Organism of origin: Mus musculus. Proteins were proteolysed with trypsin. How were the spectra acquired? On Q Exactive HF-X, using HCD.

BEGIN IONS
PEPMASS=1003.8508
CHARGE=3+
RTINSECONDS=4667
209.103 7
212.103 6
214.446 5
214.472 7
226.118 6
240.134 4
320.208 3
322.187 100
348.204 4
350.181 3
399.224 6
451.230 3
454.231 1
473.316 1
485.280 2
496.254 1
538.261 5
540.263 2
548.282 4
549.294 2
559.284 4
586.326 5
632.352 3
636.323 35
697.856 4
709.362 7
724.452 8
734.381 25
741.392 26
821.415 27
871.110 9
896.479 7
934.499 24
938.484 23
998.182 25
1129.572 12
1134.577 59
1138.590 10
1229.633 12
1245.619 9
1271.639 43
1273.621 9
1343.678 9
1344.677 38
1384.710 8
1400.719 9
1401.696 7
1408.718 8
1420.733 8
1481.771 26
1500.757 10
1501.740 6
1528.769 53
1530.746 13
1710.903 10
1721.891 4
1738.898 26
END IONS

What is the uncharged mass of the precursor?
3008.531 Da, where the mass equals 3 times (m/z − 1.00728).

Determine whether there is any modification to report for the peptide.
No, nothing to report.

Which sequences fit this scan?
AVIDLNNRWFNGQPIHAELSPVTDFR
Conf.: 99%
Alternatives: n/a

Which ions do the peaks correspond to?
y2 322.187
y10 1134.577
b13 1528.769
y11 1271.639
b24(2+) 1344.677
y11(2+) 636.323
y7 821.415
b15 1738.898
y13 1481.771
y13(2+) 741.392
prec-NH3(3+) 998.182
y6 734.381
y8 934.499
b16(2+) 938.484
b10 1229.633
b20-H2O(2+) 1129.572
b20(2+) 1138.590
a15 1710.903
b12 1400.719
b11 1343.678
y12 1384.710
internal-HA 209.103
b4 399.224
internal-QP 226.118
y4 538.261
y10-NH3(2+) 559.284
internal-PIHAE 548.282
b15-NH3 1721.891
internal-PIH 348.204
internal-IHAE 451.230